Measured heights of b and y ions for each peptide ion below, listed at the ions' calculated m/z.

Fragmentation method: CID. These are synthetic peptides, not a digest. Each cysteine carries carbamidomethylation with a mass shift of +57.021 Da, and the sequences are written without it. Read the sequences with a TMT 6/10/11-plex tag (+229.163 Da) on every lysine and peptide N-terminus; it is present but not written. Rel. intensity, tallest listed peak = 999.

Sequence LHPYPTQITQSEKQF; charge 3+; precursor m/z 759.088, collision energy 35
1. {343.254, 115} b1
2. {370.718, 38} b4²⁺
3. {469.768, 77} b6²⁺
4. {480.313, 230} b2
5. {498.272, 77} y6²⁺
6. {533.798, 500} b7²⁺
7. {548.795, 115} y7²⁺
8. {590.340, 577} b8²⁺
9. {605.337, 77} y8²⁺
10. {640.864, 230} b9²⁺
11. {651.403, 346} y3
12. {669.367, 154} y9²⁺
13. {704.893, 846} b10²⁺
14. {719.891, 154} y10²⁺
15. {740.429, 999} b4
16. {748.409, 77} b11²⁺
17. {768.417, 154} y11²⁺
18. {780.445, 230} y4
19. {812.930, 384} b12²⁺
20. {867.477, 538} y5
21. {898.475, 346} y13²⁺
22. {938.530, 38} b6
23. {991.559, 269} b13²⁺
24. {995.536, 230} y6
25. {1066.588, 77} b7
26. {1096.584, 384} y7
27. {1179.672, 154} b8
28. {1209.668, 77} y8

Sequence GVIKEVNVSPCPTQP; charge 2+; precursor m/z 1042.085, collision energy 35
1. {442.230, 40} y4
2. {599.882, 20} b7²⁺
3. {649.416, 40} b8²⁺
4. {692.932, 40} b9²⁺
5. {699.313, 70} y6
6. {786.345, 50} y7
7. {821.474, 160} b11²⁺
8. {856.602, 20} b4
9. {898.993, 20} y14²⁺
10. {920.524, 130} b13²⁺
11. {984.553, 999} b14²⁺
12. {985.645, 110} b5
13. {999.456, 10} y9
14. {1084.713, 60} b6
15. {1198.756, 50} b7
16. {1297.824, 210} b8
17. {1384.856, 240} b9
18. {1641.940, 80} b11

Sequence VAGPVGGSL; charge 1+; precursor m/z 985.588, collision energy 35
1. {329.239, 320} b1
2. {400.276, 559} b2
3. {457.297, 519} b3
4. {529.298, 210} y6
5. {554.350, 130} b4
6. {586.320, 200} y7
7. {653.418, 999} b5
8. {657.357, 330} y8
9. {710.440, 589} b6
10. {767.461, 609} b7
11. {854.493, 789} b8

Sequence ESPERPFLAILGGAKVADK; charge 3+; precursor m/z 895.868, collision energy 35
1. {331.208, 20} y4²⁺
2. {359.213, 30} b1
3. {376.276, 310} y1
4. {414.724, 10} b5²⁺
5. {446.245, 20} b2
6. {491.303, 30} y2
7. {509.837, 20} y5²⁺
8. {545.355, 20} y6²⁺
9. {562.340, 70} y3
10. {573.866, 40} y7²⁺
11. {602.377, 60} y8²⁺
12. {628.845, 50} b9²⁺
13. {658.919, 30} y9²⁺
14. {661.408, 70} y4
15. {672.340, 170} b4
16. {685.388, 90} b10²⁺
17. {715.461, 40} y10²⁺
18. {741.930, 110} b11²⁺
19. {750.979, 40} y11²⁺
20. {770.440, 320} b12²⁺
21. {798.951, 70} b13²⁺
22. {807.521, 50} y12²⁺
23. {828.441, 130} b5
24. {834.470, 60} b14²⁺
25. {881.056, 60} y13²⁺
26. {929.582, 100} y14²⁺
27. {1007.633, 110} y15²⁺
28. {1013.099, 160} b15²⁺
29. {1018.666, 40} y5
30. {1062.633, 130} b16²⁺
31. {1072.562, 20} b7
32. {1089.703, 20} y6
33. {1098.151, 50} b17²⁺
34. {1120.680, 50} y17²⁺
35. {1146.725, 80} y7
36. {1155.665, 999} b18²⁺
37. {1164.196, 110} y18²⁺
38. {1185.646, 40} b8
39. {1203.746, 70} y8
40. {1256.684, 130} b9
41. {1316.830, 40} y9
42. {1369.768, 20} b10
43. {1482.852, 40} b11
44. {1539.873, 10} b12
45. {1596.895, 10} b13

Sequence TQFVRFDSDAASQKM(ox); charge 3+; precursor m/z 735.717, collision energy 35
1. {562.309, 588} b7²⁺
2. {606.345, 59} b3
3. {663.338, 999} b9²⁺
4. {672.819, 59} y10²⁺
5. {698.857, 59} b10²⁺
6. {705.413, 294} b4
7. {841.920, 59} b13²⁺
8. {880.476, 176} y6
9. {1082.535, 59} y8

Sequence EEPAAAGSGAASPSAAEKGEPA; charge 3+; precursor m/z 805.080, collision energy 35
1. {501.277, 10} y8²⁺
2. {544.793, 10} y9²⁺
3. {593.319, 20} y10²⁺
4. {636.835, 10} y11²⁺
5. {656.345, 10} b4
6. {727.382, 30} b5
7. {730.430, 10} y5
8. {999.494, 50} b9
9. {1021.034, 100} b18²⁺
10. {1049.544, 30} b19²⁺
11. {1114.066, 999} b20²⁺
12. {1141.569, 20} b11
13. {1185.631, 20} y10
14. {1228.601, 20} b12

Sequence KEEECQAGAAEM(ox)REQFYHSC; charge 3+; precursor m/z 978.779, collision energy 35
1. {403.139, 136} y3
2. {487.782, 45} b4²⁺
3. {566.203, 91} y4
4. {567.797, 45} b5²⁺
5. {587.428, 136} b1
6. {631.826, 182} b6²⁺
7. {637.258, 91} y9²⁺
8. {667.345, 227} b7²⁺
9. {695.855, 227} b8²⁺
10. {701.779, 45} y10²⁺
11. {713.271, 91} y5
12. {716.471, 136} b2
13. {731.374, 318} b9²⁺
14. {766.893, 227} b10²⁺
15. {772.816, 91} y12²⁺
16. {801.327, 136} y13²⁺
17. {831.414, 318} b11²⁺
18. {836.846, 45} y14²⁺
19. {841.330, 182} y6
20. {845.513, 318} b3
21. {900.875, 45} y15²⁺
22. {904.932, 363} b12²⁺
23. {1045.412, 45} y17²⁺
24. {1047.503, 182} b14²⁺
25. {1109.933, 45} y18²⁺
26. {1111.533, 273} b15²⁺
27. {1126.474, 45} y8
28. {1185.067, 500} b16²⁺
29. {1266.599, 999} b17²⁺
30. {1273.509, 45} y9
31. {1333.682, 45} b7
32. {1335.128, 136} b18²⁺
33. {1390.704, 136} b8
34. {1661.821, 45} b11

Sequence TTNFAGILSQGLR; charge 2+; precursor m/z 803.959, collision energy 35
1. {288.203, 29} y2
2. {331.218, 279} b1
3. {345.224, 73} y3
4. {432.266, 191} b2
5. {457.775, 59} y9²⁺
6. {473.283, 793} y4
7. {531.309, 15} y10²⁺
8. {546.308, 470} b3
9. {560.315, 426} y5
10. {588.330, 29} y11²⁺
11. {638.854, 73} y12²⁺
12. {673.399, 485} y6
13. {693.377, 602} b4
14. {764.414, 705} b5
15. {786.483, 485} y7
16. {821.435, 720} b6
17. {843.505, 735} y8
18. {914.542, 867} y9
19. {934.520, 999} b7
20. {1047.604, 705} b8
21. {1061.610, 500} y10
22. {1134.636, 705} b9
23. {1175.653, 485} y11
24. {1262.694, 176} b10
25. {1276.701, 808} y12
26. {1319.716, 176} b11
27. {1432.800, 367} b12

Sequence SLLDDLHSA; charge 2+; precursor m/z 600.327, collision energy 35
1. {314.146, 80} y3
2. {427.230, 190} y4
3. {430.286, 10} b2
4. {512.287, 999} b7²⁺
5. {542.257, 180} y5
6. {543.370, 50} b3
7. {555.803, 829} b8²⁺
8. {657.284, 20} y6
9. {658.397, 190} b4
10. {773.424, 759} b5
11. {886.508, 699} b6
12. {1023.567, 20} b7

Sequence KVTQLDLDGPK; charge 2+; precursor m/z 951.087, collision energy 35
1. {376.276, 150} y1
2. {473.328, 50} y2
3. {530.350, 799} y3
4. {572.361, 10} b6²⁺
5. {587.428, 90} b1
6. {645.377, 30} y4
7. {686.497, 110} b2
8. {758.461, 190} y5
9. {763.453, 100} b10²⁺
10. {787.544, 30} b3
11. {873.488, 100} y6
12. {915.603, 50} b4
13. {986.572, 30} y7
14. {1028.687, 50} b5
15. {1114.631, 10} y8
16. {1143.714, 320} b6
17. {1215.678, 50} y9
18. {1256.798, 40} b7
19. {1314.747, 50} y10
20. {1371.825, 999} b8
21. {1428.846, 40} b9